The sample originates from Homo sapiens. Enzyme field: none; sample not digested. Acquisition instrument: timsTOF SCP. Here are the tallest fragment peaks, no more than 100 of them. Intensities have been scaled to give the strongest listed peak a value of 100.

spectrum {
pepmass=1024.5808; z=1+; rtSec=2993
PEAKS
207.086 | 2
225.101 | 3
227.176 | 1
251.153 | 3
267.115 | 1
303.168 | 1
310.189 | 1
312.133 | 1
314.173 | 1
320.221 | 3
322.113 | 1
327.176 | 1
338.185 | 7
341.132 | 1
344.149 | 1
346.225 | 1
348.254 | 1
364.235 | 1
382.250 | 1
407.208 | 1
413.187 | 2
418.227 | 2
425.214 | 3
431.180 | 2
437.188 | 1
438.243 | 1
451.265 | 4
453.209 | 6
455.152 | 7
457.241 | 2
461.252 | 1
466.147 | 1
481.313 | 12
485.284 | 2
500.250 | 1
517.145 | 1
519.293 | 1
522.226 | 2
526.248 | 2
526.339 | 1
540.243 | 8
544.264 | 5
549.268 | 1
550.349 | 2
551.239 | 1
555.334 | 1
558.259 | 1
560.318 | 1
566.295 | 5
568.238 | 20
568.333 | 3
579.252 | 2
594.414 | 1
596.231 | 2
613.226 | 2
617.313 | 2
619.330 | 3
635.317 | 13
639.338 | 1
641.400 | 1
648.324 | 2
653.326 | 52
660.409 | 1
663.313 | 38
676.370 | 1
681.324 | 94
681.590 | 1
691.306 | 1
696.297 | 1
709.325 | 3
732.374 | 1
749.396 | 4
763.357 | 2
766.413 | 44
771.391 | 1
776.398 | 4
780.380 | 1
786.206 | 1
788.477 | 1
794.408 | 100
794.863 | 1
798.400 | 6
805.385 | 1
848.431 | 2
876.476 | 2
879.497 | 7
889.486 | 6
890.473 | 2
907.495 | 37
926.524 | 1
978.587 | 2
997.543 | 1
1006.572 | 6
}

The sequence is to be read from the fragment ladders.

The precursor, m/z 1024.5808 with charge state 1+, has neutral mass 1023.574 Da.

b ions in order from the N-terminus, measured from a proton (1.007):
b2 227.176: +226.169 = maybe L/I + L/I
b 544.264: +317.088 = residues left unassigned
b 681.324: +137.060 = H
b 794.408: +113.084 = L/I
b 907.495: +113.087 = L/I
Beyond the last b ion, up to the whole peptide (MH+, less water): 99.08 = V

Together the steps give [gap 226.169][gap 317.088]HLLV, with each open stretch written as its mass. L = Leu or Ile.

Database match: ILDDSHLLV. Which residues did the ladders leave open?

226.169: IL, 226.168 by calculation
317.088: DDS, 317.086 by calculation
Calculated mass 1023.560 Da; observed 1023.574 Da.

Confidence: 99%
Fragment ions: 207.086 -> internal SH-H2O, 225.101 -> internal SH, 227.176 -> b2, 251.153 -> internal HL, 338.185 -> internal SHL, 344.149 -> internal LDD, 364.235 -> internal HLL, 431.180 -> internal LDDS, 451.265 -> internal SHLL, 453.209 -> internal DSHL, 455.152 -> internal DDSH, 481.313 -> y4, 526.248 -> b5-H2O, 544.264 -> b5, 653.326 -> a6, 663.313 -> b6-H2O, 681.324 -> b6, 766.413 -> a7, 776.398 -> b7-H2O, 780.380 -> y7-H2O, 794.408 -> b7, 798.400 -> y7, 879.497 -> a8, 889.486 -> b8-H2O, 907.495 -> b8, 1006.572 -> parent-H2O